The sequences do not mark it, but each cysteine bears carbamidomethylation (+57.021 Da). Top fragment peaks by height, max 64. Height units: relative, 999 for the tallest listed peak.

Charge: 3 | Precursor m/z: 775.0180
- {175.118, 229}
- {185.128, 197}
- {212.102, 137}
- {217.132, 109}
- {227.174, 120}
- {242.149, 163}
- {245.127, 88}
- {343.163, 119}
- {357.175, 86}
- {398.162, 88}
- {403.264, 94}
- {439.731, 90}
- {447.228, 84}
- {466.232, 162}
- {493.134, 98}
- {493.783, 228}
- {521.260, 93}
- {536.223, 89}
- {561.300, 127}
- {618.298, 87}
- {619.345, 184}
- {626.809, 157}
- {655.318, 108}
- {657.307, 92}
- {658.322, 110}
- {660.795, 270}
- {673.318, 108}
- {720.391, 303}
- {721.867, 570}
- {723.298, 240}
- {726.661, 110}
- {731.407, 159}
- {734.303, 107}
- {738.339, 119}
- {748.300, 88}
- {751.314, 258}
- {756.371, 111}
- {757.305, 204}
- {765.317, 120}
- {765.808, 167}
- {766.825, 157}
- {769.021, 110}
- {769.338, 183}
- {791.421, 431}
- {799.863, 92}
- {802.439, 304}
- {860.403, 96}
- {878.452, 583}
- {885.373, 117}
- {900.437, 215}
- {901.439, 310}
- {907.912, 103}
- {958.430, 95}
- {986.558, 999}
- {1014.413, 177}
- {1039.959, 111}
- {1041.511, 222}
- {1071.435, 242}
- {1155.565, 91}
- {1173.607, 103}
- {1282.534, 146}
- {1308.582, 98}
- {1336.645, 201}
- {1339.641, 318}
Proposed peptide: FPYTTQM[Oxidation]EGPNYSATSEGKAK
Certainty: confident, 99%
Theoretical neutral mass: 2322.0474 Da
Precursor mass error: -6.6 ppm
Bonds covered: 14 of 20
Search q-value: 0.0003
Neutral mass: 2322.032 Da
Residues whose order the peaks leave open: F1-P2, T5-Q6, S16-E17, G18-K21
Peaks accounted for: y9 = 878.452; y8 = 791.421; y7 = 720.391; b9 = 1071.435; y10 = 1041.511; y6 = 619.345; parent-17^3 = 769.338; b8 = 1014.413; y12^2 = 626.809; b11 = 1282.534; b6 = 738.339; b7 = 885.373; y19^2 = 1039.959; parent-18^3 = 769.021; a2 = 217.132; y13^2 = 655.318; y17^2 = 907.912; y18^2 = 958.430; y4 = 403.264; y10^2 = 521.260; y11 = 1155.565; y9^2 = 439.731; b2 = 245.127; int(EGPN) = 398.162; y12-17^2 = 618.298

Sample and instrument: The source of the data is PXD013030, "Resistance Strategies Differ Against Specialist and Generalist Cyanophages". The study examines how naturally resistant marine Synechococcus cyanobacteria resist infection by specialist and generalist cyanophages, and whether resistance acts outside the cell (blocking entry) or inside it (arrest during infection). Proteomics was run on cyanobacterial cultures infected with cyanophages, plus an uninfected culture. Conditions of this sample: organism: Synechococcus; treatment: cyanophage infection. Proteolysis: trypsin. Fragment spectra were generated by HCD and measured on Q Exactive.